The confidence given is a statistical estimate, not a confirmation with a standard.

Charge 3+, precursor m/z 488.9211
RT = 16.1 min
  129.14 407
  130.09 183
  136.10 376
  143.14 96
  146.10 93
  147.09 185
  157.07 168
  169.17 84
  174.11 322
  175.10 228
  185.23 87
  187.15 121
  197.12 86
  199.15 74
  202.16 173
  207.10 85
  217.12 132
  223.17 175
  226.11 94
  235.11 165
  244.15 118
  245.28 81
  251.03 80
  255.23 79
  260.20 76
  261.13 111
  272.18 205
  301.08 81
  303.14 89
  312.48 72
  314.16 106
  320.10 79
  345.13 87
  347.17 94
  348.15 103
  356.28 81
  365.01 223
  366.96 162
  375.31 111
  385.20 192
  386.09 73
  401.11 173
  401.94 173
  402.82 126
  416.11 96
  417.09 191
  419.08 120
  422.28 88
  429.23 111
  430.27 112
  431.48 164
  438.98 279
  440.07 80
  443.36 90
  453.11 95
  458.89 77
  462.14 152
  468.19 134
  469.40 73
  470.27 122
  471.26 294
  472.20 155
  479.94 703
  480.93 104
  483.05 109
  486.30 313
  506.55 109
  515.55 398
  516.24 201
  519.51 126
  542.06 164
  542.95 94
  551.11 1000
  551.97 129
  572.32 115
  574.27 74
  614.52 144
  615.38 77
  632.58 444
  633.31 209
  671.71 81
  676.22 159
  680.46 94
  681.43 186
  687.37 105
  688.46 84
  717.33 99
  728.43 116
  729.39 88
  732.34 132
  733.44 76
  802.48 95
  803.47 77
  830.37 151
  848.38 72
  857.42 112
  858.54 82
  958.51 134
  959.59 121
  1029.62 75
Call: NSYAATENKTLPR
Match probability: 99%
Mods: none
Monoisotopic mass: 1463.7369 Da
Error: +3.1 ppm
Backbone bonds with an ion: 11 of 12
Observed mass: 1463.741 Da
Order taken from the database: N1-S2
Ions assigned: Imm-Y (136.10) | y1-H2O (157.07) | a2 (174.11) | y1 (175.10) | b2 (202.16) | y2-NH3 (255.23) | y2 (272.18) | b3-NH3 (348.15) | y6++ or b3 (365.01) | y3 (385.20) | y7++ (429.23) | y8++ (479.94) | y4 (486.30) | y9++ (515.55) | y10++ (551.11) | y5 (614.52) | y5 13C (615.38) | y11++ (632.58) | y6 (728.43) | y7 (857.42) | y8 (958.51) | y9 (1029.62)

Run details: The specimen is from Sus scrofa domesticus. Sample conditions: strain: Duroc; material: seminal plasma extracellular vesicles; method: nano-LC C18, Orbitrap Fusion Lumos, positive mode, data-dependent acquisition. The digesting enzyme was trypsin. Fragmentation | HCD. Fragments were measured at unit resolution, so match them within 0.5 m/z.